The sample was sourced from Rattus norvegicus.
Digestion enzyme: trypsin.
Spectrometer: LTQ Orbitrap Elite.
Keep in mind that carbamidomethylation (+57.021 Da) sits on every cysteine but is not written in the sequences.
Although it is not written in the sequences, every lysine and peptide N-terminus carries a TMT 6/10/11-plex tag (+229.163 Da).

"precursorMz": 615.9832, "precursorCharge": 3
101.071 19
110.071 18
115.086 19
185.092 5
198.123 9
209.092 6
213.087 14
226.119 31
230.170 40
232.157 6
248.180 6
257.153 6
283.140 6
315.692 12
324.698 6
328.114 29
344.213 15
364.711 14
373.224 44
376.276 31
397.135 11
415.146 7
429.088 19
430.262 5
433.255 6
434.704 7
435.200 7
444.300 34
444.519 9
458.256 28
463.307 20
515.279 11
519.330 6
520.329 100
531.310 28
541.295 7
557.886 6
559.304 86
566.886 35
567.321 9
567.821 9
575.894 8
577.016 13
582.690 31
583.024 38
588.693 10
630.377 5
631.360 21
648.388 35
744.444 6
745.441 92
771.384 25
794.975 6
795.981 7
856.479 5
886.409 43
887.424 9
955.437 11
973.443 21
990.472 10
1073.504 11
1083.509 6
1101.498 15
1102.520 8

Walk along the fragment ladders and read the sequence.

The precursor at m/z 615.9832 with charge 3+ has a neutral mass of 1844.928 Da.

We read the y series from the C-terminus, starting from water plus a proton (19.018):
y1 376.276: +357.258 = K(+229.16)
y2 463.307: +87.031 = S
y3 520.329: +57.022 = G
y4 648.388: +128.059 = Q
y5 745.441: +97.053 = P
End of the y ladder to MH+: 1100.49 = an unresolved gap

From a start of one proton (1.007), the b ions read from the N-terminal end:
b1 344.213: +343.206 = N with the terminal +229.16
b2 458.256: +114.043 = N
b3 559.304: +101.048 = T
b5 771.384: +212.080 = a gap, perhaps D + P
b6 886.409: +115.025 = D
b7 973.443: +87.034 = S
b8 1101.498: +128.055 = Q

These steps get as far as NNT[gap 212.080]DSQPQGSK, leaving the gaps open.

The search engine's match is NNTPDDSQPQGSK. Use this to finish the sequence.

PD accounts for the 212.080 gap (calc. 212.080).
Total: 1844.927 Da calculated, 1844.928 Da from the precursor.

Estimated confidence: high, 99%
Peaks accounted for: 520.329 (y3), 745.441 (y5), 559.304 (b3), 373.224 (y5²⁺), 886.409 (b6), 230.170 (tag ion), 648.388 (y4), 376.276 (y1), 226.119 (int. QP), 328.114 (int. PDD), 458.256 (b2), 531.310 (a3), 771.384 (b5), 631.360 (y4-NH3), 973.443 (b7), 463.307 (y2), 101.071 (imm(Q)), 1101.498 (b8), 344.213 (b1), 213.087 (int. PD), 364.711 (y5-NH3²⁺), 315.692 (y4-H2O²⁺), 955.437 (b7-H2O), 1073.504 (a8), 198.123 (int. QP-CO), 415.146 (int. PDDS), 541.295 (b3-H2O), 324.698 (y4²⁺), 283.140 (int. PQG), 232.157 (y2²⁺), 856.479 (y6-NH3), 430.262 (a2), 185.092 (int. PD-CO), 630.377 (y4-H2O)